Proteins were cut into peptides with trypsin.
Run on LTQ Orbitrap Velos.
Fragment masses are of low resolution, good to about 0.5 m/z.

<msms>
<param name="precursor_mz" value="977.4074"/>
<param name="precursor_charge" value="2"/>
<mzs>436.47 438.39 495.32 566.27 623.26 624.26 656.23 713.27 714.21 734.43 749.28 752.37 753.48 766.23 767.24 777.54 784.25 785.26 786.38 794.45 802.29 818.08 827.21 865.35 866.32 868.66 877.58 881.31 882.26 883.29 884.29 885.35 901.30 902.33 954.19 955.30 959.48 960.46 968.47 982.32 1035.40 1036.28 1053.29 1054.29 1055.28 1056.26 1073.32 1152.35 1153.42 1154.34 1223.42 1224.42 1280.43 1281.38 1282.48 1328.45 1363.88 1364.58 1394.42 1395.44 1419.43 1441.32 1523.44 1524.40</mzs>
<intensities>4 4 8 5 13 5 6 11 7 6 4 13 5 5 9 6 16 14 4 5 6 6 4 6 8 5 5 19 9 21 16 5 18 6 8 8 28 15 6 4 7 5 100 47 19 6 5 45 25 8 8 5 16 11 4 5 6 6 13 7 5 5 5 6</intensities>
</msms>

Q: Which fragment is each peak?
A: y5 495.32, y6 566.27, y7 623.26, y7+i 624.26, b6-H2O 656.23, b7-H2O 713.27, y8 752.37, y8+i 753.48, b8-H2O 784.25, b8 802.29, y9 881.31, y9+i 882.26, b9-H2O 883.29, b9 901.30, b9+i 902.33, b10-H2O 954.19, b10-NH3 955.30, prec-H2O^2 968.47, y10 982.32, y11-H2O 1035.40, y11 1053.29, y11+i 1054.29, b11 1073.32, y12 1152.35, y12+i 1153.42, y13 1223.42, y13+i 1224.42, y14 1280.43, y14+i 1281.38, y15 1394.42, y15+i 1395.44, y16 1523.44, y16+i 1524.40

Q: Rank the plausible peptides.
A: EATEENGAVATEEGAGAAC[+45.9877]K - 0.99

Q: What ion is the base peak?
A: At m/z 1053.29: y11, corresponding to the last 11 residues (ATEEGAGAACK), charge 1+.

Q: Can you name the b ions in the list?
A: b8, b9 and b11.

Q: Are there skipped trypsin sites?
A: No.

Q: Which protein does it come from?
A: Uncharacterized protein (BEMITA_LOCUS14304, A0A9P0CFS5), residues 19 to 38.